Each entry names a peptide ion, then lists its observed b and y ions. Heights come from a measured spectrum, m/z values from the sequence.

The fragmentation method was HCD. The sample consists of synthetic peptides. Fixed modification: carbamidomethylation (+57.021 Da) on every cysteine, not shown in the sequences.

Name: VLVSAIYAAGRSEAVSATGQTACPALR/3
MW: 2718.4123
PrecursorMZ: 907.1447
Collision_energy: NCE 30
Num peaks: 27
175.119 54 y1+
213.160 69 b2+
288.203 15 y2+
312.228 8 b3+
456.293 69 y4+
470.297 31 b5+
583.381 15 b6+
616.324 46 y5+
659.362 8 b13++
687.361 62 y6+
694.880 8 b14++
788.408 62 y7+
823.449 8 b17++
916.467 62 y8+
951.976 31 y19++
973.488 100 y9+
987.495 54 y20++
1069.026 85 y21++
1074.536 77 y10+
1125.568 46 y22++
1145.573 15 y11+
1161.087 23 y23++
1204.603 69 y24++
1232.605 38 y12+
1254.137 46 y25++
1388.753 31 b14+
1487.822 46 b15+

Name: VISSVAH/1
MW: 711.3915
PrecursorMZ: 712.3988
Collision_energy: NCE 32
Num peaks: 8
156.077 84 y1+
213.160 21 b2+
227.114 100 y2+
300.192 12 b3+
326.182 18 y3+
387.224 17 b4+
486.292 16 b5+
500.246 34 y5+

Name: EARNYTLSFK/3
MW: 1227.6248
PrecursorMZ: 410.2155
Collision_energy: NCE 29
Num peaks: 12
147.113 58 y1+
247.652 3 y4++
294.181 59 y2+
357.188 6 b3+
381.213 100 y3+
471.231 20 b4+
494.297 91 y4+
514.780 5 y8++
550.298 6 y9++
595.345 32 y5+
634.294 18 b5+
735.342 9 b6+

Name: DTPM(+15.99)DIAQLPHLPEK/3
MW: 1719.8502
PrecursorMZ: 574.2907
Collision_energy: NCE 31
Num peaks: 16
147.113 35 y1+
217.082 20 b2+
360.706 45 y6++
373.208 50 y3+
481.277 20 y8++
486.292 18 y4+
516.795 20 y9++
573.338 5 y10++
623.351 12 y5+
630.851 20 y11++
704.369 33 y12++
720.404 100 y6+
752.895 63 y13++
833.488 15 y7+
961.547 5 y8+
1032.584 23 y9+

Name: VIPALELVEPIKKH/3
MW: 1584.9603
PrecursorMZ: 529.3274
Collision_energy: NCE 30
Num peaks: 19
156.077 34 y1+
213.160 24 b2+
284.172 5 y2+
311.705 16 y5++
376.227 2 y6++
412.267 4 y3+
425.761 1 y7++
482.303 3 y8++
546.824 5 y9++
603.366 22 y10++
622.404 23 y5+
623.376 15 b6+
638.885 13 y11++
687.411 100 y12++
751.446 9 y6+
850.515 9 y7+
963.599 6 y8+
1092.641 4 y9+
1205.725 2 y10+

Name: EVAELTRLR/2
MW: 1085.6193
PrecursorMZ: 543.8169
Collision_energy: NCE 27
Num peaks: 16
175.119 56 y1+
229.118 30 b2+
288.203 16 y2+
300.155 11 b3+
329.722 30 y5++
394.243 8 y6++
429.198 12 b4+
429.761 34 y7++
444.304 5 y3+
479.296 100 y8++
545.352 16 y4+
658.436 13 y5+
787.478 15 y6+
799.431 17 b7+
858.516 36 y7+
912.515 38 b8+

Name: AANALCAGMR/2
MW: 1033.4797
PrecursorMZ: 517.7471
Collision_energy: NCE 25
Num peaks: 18
143.081 15 b2+
175.119 4 y1+
257.124 29 b3+
306.159 2 y2+
328.162 34 b4+
354.170 4 y6++
363.181 15 y3+
389.689 2 y7++
434.218 21 y4+
441.246 12 b5+
446.710 28 y8++
482.229 6 y9++
594.249 100 y5+
601.276 3 b6+
672.313 1 b7+
707.333 78 y6+
778.370 34 y7+
892.413 27 y8+

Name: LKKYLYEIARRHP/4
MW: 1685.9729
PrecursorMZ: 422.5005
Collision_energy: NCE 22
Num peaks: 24
116.071 12 y1+
242.186 3 b2+
267.176 3 b4++
318.688 1 y5++
323.718 17 b5++
347.858 8 y8+++
370.281 3 b3+
375.230 13 y6++
405.250 9 b6++
439.751 45 y7++
439.907 3 y10+++
469.771 4 b7++
478.958 3 b11+++
482.605 42 y11+++
521.283 69 y8++
524.644 15 b12+++
525.304 100 y12+++
526.313 5 b8++
533.345 8 b4+
577.825 13 y9++
646.429 3 b5+
659.357 13 y10++
717.933 3 b11++
723.404 6 y11++

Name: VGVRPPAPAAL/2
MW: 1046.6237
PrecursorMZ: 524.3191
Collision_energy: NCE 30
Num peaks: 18
132.102 22 y1+
157.097 4 b2+
203.139 36 y2+
256.166 1 b3+
274.176 2 y3+
339.208 9 b7++
371.229 32 y4+
387.735 42 b8++
412.267 11 b4+
423.253 48 b9++
458.772 19 b10++
636.372 7 y7+
677.409 100 b7+
792.473 5 y8+
845.499 57 b9+
891.541 3 y9+
916.536 26 b10+
948.562 9 y10+